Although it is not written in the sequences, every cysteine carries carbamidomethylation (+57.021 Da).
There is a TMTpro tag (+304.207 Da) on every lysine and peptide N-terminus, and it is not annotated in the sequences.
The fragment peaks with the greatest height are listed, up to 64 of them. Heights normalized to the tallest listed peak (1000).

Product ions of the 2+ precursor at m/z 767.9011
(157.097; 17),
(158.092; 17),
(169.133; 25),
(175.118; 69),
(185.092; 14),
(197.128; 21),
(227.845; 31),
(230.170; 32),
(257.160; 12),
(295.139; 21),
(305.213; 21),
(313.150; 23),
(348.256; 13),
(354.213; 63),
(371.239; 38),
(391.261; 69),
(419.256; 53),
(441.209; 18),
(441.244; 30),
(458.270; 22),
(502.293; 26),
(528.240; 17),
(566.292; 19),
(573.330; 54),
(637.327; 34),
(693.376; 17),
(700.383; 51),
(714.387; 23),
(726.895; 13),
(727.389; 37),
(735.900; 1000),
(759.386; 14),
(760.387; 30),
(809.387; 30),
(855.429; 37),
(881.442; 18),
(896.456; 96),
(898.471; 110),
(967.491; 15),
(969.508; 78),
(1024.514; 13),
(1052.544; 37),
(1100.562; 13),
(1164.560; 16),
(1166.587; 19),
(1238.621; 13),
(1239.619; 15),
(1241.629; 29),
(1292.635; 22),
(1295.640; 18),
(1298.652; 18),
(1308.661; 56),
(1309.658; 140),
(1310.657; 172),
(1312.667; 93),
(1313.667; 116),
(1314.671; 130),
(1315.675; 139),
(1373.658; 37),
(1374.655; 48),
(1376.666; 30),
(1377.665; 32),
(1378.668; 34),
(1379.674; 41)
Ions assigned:
m/z 175.118: y1+ +R
m/z 371.239: y3+ +PV
m/z 458.270: y4+ +S
m/z 714.387: y6+ +QQ
m/z 898.471: y8+ +PS
m/z 969.508: y9+ +A
m/z 419.256: b1+ +N
m/z 566.292: b2+ +M[Oxidation]
m/z 637.327: b3+ +A
m/z 1164.560: b8+
m/z 158.092: y1-NH3+
m/z 257.160: y2-NH3+
m/z 354.213: y3-NH3+
m/z 441.244: y4-NH3+
m/z 881.442: y8-NH3+
m/z 1052.544: y10-CH4SO+
m/z 502.293: b2-CH4SO+
m/z 573.330: b3-CH4SO+
m/z 1100.562: b8-CH4SO+
m/z 391.261: a1+
m/z 735.900: parent-CH4SO++
m/z 759.386: parent-NH3++
m/z 305.213: tag ion
Ranked matches: {"NM[Oxidation]APSQQSPVR": "99%"}
Modifications: oxidation on M2
Elemental formula: C57[13C]7H108N18[15N]2O21S
Monoisotopic mass: 1533.7894 Da
Error: -1.2 ppm
Matched intensity: 51%
Bond coverage: 7 of 10
Taxon: Homo sapiens
Residues the ladder does not order: P4-S5, P9-V10

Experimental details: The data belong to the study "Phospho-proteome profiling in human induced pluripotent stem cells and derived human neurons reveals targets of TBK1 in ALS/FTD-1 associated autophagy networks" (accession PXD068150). Organism(s): Homo sapiens. Sample conditions: method: TMTpro 18-plex, Orbitrap HCD MS2. Digestion protease: trypsin. Fragmentation by HCD.